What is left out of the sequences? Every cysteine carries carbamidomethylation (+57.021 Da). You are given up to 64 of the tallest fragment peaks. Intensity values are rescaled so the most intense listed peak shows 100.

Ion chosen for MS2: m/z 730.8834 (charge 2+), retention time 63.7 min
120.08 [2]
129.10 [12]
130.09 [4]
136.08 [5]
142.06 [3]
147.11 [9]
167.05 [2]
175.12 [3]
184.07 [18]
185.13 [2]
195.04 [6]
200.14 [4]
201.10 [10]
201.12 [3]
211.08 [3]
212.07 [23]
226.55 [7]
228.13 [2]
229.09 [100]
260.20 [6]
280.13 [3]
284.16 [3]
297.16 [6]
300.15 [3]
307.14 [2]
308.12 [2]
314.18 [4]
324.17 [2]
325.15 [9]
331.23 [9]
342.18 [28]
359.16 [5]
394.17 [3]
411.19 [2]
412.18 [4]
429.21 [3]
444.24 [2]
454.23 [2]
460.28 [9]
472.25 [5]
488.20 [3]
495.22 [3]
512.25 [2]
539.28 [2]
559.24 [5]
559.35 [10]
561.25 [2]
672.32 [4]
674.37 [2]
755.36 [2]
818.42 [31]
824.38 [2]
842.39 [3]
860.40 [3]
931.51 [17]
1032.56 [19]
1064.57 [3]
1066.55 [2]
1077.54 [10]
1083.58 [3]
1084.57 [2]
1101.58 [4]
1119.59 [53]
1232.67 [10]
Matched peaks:
147.11: y1
260.20: y2
331.23: y3
460.28: y4
559.35: y5
674.37: y6
818.42: y8
931.51: y9
1032.56: y10
1119.59: y11
1232.67: y12
229.09: b2
342.18: b3
429.21: b4
129.10: y1-H2O
130.09: y1-NH3
1101.58: y11-H2O
211.08: b2-H2O
212.07: b2-NH3
324.17: b3-H2O
325.15: b3-NH3
411.19: b4-H2O
412.18: b4-NH3
512.25: b5-H2O
201.10: a2
314.18: a3
185.13: int(AL)
200.14: int(NI-CO)
201.12: int(IS)
228.13: int(NI)
300.15: int(VEA)
359.16: int(SGDV)
Best candidate: NNISTLSGDVEALK (confident, 99%)
Formula: C61H105N17O24; Theoretical neutral mass: 1459.7518 Da; Mass error: +0.3 ppm; Intensity explained: 77%; Backbone bonds with an ion: 11 of 13; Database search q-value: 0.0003; Protein match: S-layer protein (Ferpe_1133, H9UCJ1); Position in protein: 393-406; Protein's organism: Fervidobacterium pennivorans; Measured neutral mass: 1459.752 Da

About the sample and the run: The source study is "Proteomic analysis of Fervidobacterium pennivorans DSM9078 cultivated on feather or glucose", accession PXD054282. Source organism: Fervidobacterium pennivorans DSM 9078. Recorded for this sample: strain: DSM 9078; genome: CP003260. Enzymatic digestion was performed using trypsin. The measurements were made on Orbitrap Exploris 480.